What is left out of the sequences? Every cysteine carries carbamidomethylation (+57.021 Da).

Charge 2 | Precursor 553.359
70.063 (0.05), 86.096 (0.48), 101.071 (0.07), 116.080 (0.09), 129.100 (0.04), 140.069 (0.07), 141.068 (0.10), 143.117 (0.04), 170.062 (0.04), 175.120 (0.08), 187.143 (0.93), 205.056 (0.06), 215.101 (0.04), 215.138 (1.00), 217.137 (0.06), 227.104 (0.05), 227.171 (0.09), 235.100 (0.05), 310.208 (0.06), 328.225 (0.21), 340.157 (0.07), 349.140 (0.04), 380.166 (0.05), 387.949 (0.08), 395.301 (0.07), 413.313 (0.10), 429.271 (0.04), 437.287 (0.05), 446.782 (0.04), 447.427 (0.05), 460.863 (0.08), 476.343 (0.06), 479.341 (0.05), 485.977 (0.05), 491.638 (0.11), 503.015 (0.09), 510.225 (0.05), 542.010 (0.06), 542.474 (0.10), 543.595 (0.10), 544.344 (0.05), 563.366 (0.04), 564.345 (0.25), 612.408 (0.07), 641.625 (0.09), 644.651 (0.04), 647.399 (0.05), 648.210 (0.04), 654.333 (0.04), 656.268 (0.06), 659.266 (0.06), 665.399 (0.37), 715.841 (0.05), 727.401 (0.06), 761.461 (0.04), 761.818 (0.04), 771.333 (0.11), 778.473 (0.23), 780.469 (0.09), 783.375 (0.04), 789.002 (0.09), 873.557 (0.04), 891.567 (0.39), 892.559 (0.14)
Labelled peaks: 86.10 (Imm-L/I), 175.12 (y1), 187.14 (a2), 215.14 (b2), 310.21 (b3-H2O), 328.23 (b3), 437.29 (y7-H2O++), 544.34 (prec-H2O++), 564.35 (y4), 647.40 (y5-H2O), 665.40 (y5), 761.46 (y6-NH3), 778.47 (y6), 873.56 (y7-H2O), 891.57 (y7)
Best hit: TLLLTLLYR (probable, 90%)
Mods: none; Calculated mass: 1104.6907 Da; Matched intensity: 57%; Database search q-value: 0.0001; Protein: DNA gyrase subunit B (gyrB, I3R526); Measured neutral mass: 1104.703 Da; Residues whose order the peaks leave open: T1-L2, L6-Y8

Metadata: Sampled organism(s): Haloferax mediterranei ATCC 33500. Experimental condition: strain: R-4 (ATCC 33500); material: membrane fraction (detergent micelles); genotype: wild type; treatment: anaerobic with 50 mM nitrate (denitrifying); time: 6 days anaerobic incubation; medium: 20% salt water with 0.5% yeast extract; extract: Triton X-100 solubilised membrane proteins; method: reversed-phase peptide LC, positive ESI QTOF, Auto MS/MS. The peptides result from digestion with trypsin. Fragmentation was carried out by CID.